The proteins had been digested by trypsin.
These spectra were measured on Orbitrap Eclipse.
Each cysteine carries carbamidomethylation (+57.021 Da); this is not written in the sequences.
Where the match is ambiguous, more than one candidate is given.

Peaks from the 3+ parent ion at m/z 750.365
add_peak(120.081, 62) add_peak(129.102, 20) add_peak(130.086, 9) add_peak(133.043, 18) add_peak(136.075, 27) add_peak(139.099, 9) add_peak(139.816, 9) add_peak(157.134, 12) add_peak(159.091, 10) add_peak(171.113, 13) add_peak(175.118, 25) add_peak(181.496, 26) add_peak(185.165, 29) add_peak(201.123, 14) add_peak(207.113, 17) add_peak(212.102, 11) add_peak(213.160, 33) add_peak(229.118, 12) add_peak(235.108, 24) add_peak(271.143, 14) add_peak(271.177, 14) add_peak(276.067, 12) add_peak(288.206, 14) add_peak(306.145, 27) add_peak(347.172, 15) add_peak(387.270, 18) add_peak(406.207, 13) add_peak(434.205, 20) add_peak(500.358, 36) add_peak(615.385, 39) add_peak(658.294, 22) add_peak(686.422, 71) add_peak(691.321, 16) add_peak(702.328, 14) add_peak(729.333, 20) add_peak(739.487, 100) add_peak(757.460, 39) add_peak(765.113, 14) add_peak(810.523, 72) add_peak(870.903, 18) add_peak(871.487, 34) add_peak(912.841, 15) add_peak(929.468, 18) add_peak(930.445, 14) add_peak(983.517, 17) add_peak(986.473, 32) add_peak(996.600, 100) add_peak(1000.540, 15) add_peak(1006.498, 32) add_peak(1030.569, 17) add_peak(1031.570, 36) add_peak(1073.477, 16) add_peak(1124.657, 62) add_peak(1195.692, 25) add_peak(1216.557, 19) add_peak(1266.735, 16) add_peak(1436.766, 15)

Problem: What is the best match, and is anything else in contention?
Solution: LVLDQNGFSDCENAADLVLR - secure, 99%

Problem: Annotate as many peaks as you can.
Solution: 175.118 -> y1; 288.206 -> y2; 387.270 -> y3; 500.358 -> y4; 615.385 -> y5; 686.422 -> y6; 757.460 -> y7; 871.487 -> y8; 1000.540 -> y9; 213.160 -> b2; 271.177 -> y2-17; 983.517 -> y9-17; 185.165 -> a2; 120.081 -> F immonium; 133.043 -> C(cam) immonium

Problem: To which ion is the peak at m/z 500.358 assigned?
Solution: Peak at m/z 500.358, assigned y4: the last 4 residues (LVLR), charge 1+.

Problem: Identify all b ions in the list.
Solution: b2.